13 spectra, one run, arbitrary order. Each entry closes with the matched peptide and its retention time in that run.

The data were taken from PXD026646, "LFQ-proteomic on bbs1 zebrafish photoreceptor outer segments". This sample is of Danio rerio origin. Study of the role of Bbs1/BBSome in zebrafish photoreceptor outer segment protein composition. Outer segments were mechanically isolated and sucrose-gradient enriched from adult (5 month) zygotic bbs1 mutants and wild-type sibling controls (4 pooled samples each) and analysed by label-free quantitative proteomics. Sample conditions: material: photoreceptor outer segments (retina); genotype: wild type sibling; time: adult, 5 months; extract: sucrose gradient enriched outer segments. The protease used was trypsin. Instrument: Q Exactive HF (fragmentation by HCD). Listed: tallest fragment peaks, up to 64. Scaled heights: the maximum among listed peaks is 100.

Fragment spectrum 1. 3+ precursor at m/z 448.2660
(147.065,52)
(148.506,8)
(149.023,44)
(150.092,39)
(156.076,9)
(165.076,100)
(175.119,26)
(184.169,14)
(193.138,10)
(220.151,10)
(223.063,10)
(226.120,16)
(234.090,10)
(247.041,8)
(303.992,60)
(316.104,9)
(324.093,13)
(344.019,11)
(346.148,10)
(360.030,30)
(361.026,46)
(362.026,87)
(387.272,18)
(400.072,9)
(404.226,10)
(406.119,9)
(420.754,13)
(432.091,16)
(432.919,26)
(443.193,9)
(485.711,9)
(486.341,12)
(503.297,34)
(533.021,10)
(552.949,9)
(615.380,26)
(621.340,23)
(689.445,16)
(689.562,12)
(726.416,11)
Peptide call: KFQVPQEVLVR
Assignment confidence: firm, 99%
Peak identities: 175.119 (y1), 387.272 (y3), 404.226 (b3), 420.754 (y7 2+), 486.341 (y4), 503.297 (b4), 615.380 (y5), 726.416 (y6-NH3)
Retention time: 62.2 min

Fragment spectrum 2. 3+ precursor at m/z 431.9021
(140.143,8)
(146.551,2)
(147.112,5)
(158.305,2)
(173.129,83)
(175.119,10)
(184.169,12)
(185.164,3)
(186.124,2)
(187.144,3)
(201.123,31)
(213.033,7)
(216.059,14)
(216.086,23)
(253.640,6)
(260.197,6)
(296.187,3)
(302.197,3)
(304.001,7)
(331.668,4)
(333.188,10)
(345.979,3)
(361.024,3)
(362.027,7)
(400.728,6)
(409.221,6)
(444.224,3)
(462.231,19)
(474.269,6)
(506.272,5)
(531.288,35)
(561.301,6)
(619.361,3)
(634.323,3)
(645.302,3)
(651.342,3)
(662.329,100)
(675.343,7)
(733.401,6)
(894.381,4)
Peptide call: LHGTPINVEASR
Assignment confidence: firm, 99%
Peak identities: 175.119 (y1), 253.640 (b5 2+), 333.188 (y3), 409.221 (b4), 444.224 (y4-H2O), 462.231 (y4), 506.272 (b5), 561.301 (y5), 619.361 (b6), 675.343 (y6), 733.401 (b7)
Retention time: 33.0 min

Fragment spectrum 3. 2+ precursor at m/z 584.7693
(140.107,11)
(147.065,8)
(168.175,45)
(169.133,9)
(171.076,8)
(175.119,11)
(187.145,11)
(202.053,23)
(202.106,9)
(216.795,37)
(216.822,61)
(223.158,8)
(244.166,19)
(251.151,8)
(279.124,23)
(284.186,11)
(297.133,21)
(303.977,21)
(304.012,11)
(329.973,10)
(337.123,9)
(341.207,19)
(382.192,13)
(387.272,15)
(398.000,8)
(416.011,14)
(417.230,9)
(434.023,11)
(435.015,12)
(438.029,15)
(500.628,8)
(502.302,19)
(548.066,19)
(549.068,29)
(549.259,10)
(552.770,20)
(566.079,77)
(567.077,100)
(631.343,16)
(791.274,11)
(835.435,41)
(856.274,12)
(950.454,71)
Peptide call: AM(ox)DGFEDVIR
Assignment confidence: firm, 99%
Peak identities: 175.119 (y1), 387.272 (y3), 502.302 (y4), 549.259 (y9 2+), 552.770 (parent-CH4SO 2+), 631.343 (y5), 835.435 (y7), 950.454 (y8)
Retention time: 56.9 min

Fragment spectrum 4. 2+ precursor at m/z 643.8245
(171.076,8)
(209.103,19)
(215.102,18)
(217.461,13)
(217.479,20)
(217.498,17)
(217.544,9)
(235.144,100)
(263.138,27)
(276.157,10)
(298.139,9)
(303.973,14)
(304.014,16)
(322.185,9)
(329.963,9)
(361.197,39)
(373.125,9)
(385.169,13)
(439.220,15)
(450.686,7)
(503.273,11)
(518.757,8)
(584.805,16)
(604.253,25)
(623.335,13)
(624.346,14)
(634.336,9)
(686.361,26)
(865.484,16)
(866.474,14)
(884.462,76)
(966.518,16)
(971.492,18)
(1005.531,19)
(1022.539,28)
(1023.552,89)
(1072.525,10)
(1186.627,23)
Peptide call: VDTSPTPLDWR
Assignment confidence: firm, 99%
Peak identities: 215.102 (b2), 298.139 (b3-H2O), 361.197 (y2), 385.169 (b4-H2O), 686.361 (y5), 884.462 (y7), 971.492 (y8)
Retention time: 63.7 min

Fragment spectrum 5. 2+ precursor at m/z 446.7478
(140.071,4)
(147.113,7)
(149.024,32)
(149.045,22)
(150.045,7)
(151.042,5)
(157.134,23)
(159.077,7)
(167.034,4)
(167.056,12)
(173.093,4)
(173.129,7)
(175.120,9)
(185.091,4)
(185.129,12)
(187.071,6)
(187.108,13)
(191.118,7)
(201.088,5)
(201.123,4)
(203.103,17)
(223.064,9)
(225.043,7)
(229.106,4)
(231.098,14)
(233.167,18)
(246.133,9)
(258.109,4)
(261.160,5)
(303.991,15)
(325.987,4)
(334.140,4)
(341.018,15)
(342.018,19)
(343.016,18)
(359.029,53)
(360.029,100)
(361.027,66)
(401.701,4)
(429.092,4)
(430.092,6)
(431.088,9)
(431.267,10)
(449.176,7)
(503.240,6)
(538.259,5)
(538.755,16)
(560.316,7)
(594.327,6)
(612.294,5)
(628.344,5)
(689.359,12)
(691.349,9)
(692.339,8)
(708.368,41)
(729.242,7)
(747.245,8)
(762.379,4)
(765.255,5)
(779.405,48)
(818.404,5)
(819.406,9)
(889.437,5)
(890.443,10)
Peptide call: IANYNGIK
Assignment confidence: firm, 98%
Peak identities: 147.113 (y1), 157.134 (a2), 185.129 (b2), 431.267 (y4), 594.327 (y5), 691.349 (y6-NH3), 708.368 (y6), 762.379 (y7-NH3), 779.405 (y7)
Another precursor seems to contribute: LFADAEEEQKR, 3+, precursor 445.89. Ions: 175.120 (y1), 261.160 (b2), 560.316 (y4), 689.359 (y5), 818.404 (y6), 889.437 (y7)
Retention time: 28.2 min

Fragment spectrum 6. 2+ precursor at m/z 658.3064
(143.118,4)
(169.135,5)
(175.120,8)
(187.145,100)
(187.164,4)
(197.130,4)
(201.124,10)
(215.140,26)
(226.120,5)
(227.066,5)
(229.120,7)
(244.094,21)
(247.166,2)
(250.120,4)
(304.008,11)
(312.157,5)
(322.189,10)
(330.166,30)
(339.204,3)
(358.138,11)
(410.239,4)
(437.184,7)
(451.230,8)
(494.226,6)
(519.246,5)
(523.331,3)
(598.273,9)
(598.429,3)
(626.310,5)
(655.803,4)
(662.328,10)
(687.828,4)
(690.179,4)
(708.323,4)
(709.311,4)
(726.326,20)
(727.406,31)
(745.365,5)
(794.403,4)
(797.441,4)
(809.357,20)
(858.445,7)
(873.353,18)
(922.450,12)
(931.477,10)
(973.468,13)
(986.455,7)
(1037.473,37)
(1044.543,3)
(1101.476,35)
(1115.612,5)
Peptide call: TLDLM(ox)QM(ox)EFR
Assignment confidence: firm, 99%
Peak identities: 175.120 (y1), 187.145 (a2), 197.130 (b2-H2O), 201.124 (internal LD-CO), 215.140 (b2), 229.120 (internal LD), 312.157 (b3-H2O), 322.189 (y2), 330.166 (b3), 437.184 (y6 2+), 451.230 (y3), 598.273 (y4), 626.310 (parent-CH4SO 2+), 662.328 (y5-CH4SO), 708.323 (y5-H2O), 709.311 (y5-NH3), 726.326 (y5), 873.353 (y6), 922.450 (y7-CH4SO), 986.455 (y7), 1037.473 (y8-CH4SO), 1101.476 (y8)
Retention time: 54.9 min

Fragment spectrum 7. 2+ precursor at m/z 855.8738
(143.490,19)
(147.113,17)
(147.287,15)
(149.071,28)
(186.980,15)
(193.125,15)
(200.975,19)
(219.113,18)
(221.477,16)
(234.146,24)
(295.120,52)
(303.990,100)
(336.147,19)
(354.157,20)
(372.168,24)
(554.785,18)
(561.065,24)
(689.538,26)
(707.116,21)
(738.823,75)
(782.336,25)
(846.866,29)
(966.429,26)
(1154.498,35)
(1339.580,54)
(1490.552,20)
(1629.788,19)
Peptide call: FSHGQGMMQMNDLSK
Assignment confidence: firm, 99%
Peak identities: 147.113 (y1), 234.146 (y2), 354.157 (b3-H2O), 372.168 (b3), 738.823 (y13 2+), 782.336 (y14 2+), 846.866 (parent-H2O 2+), 966.429 (y8), 1154.498 (y10), 1339.580 (y12)
Retention time: 47.2 min

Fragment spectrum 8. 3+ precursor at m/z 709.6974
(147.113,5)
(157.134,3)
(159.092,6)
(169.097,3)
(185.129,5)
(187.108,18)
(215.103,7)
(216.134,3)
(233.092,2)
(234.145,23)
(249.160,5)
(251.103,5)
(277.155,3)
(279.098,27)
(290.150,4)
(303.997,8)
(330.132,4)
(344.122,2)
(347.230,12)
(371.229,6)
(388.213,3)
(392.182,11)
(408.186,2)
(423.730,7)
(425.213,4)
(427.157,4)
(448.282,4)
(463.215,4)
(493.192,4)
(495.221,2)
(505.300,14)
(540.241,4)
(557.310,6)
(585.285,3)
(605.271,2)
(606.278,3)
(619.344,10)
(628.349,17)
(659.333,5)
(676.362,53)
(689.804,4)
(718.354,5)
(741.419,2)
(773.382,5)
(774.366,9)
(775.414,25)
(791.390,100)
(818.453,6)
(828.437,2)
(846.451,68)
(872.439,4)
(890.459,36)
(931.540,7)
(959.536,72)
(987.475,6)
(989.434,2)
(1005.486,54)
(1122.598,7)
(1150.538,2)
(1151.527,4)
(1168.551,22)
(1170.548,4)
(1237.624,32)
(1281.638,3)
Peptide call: KLEWAFALYDVDGNGTISK
Assignment confidence: firm, 99%
Peak identities: 147.113 (y1), 157.134 (internal AL-CO), 159.092 (imm. W), 185.129 (internal AL), 187.108 (internal DV-CO), 215.103 (internal DV), 216.134 (y2-H2O), 234.145 (y2), 249.160 (internal LY-CO), 251.103 (internal YD-CO), 277.155 (internal LY), 279.098 (internal YD), 290.150 (internal AFA), 330.132 (internal DVD), 344.122 (internal DGNG), 347.230 (y3), 371.229 (b3), 388.213 (b6 2+), 392.182 (internal LYD), 423.730 (b7 2+), 448.282 (y4), 493.192 (internal YDVD), 505.300 (y5), 557.310 (b4), 619.344 (y6), 628.349 (b5), 659.333 (y7-NH3), 676.362 (y7), 773.382 (y8-H2O), 774.366 (y8-NH3), 775.414 (b6), 791.390 (y8), 818.453 (a7), 828.437 (b7-H2O), 846.451 (b7), 890.459 (y9), 931.540 (a8), 959.536 (b8), 987.475 (y10-H2O), 1005.486 (y10), 1122.598 (b9), 1150.538 (y11-H2O), 1151.527 (y11-NH3), 1168.551 (y11), 1237.624 (b10), 1281.638 (y12)
Retention time: 95.6 min

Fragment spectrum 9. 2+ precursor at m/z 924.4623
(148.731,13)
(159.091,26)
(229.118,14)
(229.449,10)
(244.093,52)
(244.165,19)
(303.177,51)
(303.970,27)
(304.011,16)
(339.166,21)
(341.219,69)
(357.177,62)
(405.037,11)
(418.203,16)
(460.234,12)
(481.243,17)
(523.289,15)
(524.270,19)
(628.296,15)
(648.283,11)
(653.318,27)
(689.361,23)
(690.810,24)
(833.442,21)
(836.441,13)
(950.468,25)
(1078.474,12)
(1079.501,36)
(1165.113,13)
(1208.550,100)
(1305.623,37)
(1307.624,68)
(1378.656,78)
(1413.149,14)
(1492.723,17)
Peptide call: ENLLAVEENFSALDQR
Assignment confidence: firm, 99%
Peak identities: 229.118 (internal VE), 244.093 (b2), 303.177 (y2), 339.166 (b3-H2O), 341.219 (internal NLL), 357.177 (b3), 418.203 (y3), 523.289 (b5-H2O), 524.270 (b5-NH3), 689.361 (y6), 950.468 (y8), 1079.501 (y9), 1208.550 (y10), 1307.624 (y11), 1378.656 (y12)
Retention time: 90.9 min

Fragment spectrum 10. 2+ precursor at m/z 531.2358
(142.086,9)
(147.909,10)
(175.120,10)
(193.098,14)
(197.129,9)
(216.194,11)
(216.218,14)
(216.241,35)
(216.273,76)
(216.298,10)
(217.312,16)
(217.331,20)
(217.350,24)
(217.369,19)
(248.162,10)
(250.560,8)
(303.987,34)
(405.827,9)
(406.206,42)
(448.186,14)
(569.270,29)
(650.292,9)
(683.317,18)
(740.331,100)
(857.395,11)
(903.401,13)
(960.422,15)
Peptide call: TGYGNYSSGR
Assignment confidence: firm, 99%
Peak identities: 175.120 (y1), 406.206 (y4), 569.270 (y5), 683.317 (y6), 740.331 (y7), 903.401 (y8), 960.422 (y9)
Retention time: 20.3 min

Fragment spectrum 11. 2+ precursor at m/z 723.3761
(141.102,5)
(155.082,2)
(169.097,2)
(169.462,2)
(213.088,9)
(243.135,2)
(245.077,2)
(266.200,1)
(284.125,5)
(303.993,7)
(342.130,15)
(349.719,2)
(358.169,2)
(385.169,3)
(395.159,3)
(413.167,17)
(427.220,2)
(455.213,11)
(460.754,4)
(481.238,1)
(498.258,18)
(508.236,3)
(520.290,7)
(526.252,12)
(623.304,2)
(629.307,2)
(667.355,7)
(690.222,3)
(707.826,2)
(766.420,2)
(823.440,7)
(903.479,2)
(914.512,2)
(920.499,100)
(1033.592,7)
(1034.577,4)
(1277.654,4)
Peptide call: APDELPGVFPFTR
Assignment confidence: firm, 99%
Peak identities: 141.102 (a2), 155.082 (internal PG), 169.097 (b2), 213.088 (internal PD), 243.135 (internal EL), 245.077 (internal DE), 284.125 (b3), 342.130 (internal PDE), 385.169 (a4), 395.159 (b4-H2O), 413.167 (b4), 455.213 (internal PDEL), 460.754 (y8 2+), 498.258 (a5), 508.236 (b5-H2O), 520.290 (y4), 526.252 (b5), 623.304 (b6), 667.355 (y5), 766.420 (y6), 823.440 (y7), 903.479 (y8-NH3), 920.499 (y8), 1033.592 (y9), 1277.654 (y11)
Retention time: 93.0 min

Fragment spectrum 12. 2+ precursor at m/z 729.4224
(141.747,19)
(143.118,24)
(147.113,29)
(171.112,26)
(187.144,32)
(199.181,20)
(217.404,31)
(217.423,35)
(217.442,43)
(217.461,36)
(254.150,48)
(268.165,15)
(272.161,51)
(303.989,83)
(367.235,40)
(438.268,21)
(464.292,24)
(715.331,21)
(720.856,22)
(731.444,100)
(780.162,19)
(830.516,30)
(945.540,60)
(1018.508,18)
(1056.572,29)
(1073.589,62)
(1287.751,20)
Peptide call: AVTLQDVPAVAVFK
Assignment confidence: firm, 99%
Peak identities: 143.118 (a2), 147.113 (y1), 171.112 (b2), 254.150 (b3-H2O), 268.165 (internal VPA), 272.161 (b3), 367.235 (b4-H2O), 438.268 (internal PAVAV), 464.292 (y4), 731.444 (y7), 830.516 (y8), 945.540 (y9), 1056.572 (y10-NH3), 1073.589 (y10), 1287.751 (y12)
Retention time: 90.3 min

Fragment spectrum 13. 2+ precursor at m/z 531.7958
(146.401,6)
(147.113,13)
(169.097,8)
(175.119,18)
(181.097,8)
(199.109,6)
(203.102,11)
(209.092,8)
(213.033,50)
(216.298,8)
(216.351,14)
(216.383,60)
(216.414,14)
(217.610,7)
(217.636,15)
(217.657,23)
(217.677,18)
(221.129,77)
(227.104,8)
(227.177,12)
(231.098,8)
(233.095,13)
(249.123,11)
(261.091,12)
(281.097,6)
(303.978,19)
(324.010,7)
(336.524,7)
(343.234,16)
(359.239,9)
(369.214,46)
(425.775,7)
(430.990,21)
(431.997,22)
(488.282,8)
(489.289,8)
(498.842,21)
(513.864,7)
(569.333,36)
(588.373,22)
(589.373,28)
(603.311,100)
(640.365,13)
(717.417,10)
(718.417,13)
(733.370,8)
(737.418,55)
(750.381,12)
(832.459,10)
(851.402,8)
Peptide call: EPVPAPEPVK
Assignment confidence: firm, 99%
Peak identities: 147.113 (y1), 199.109 (a2), 209.092 (b2-H2O), 227.104 (b2), 343.234 (y3), 369.214 (y7 2+), 569.333 (y5), 640.365 (y6), 737.418 (y7)
Retention time: 33.7 min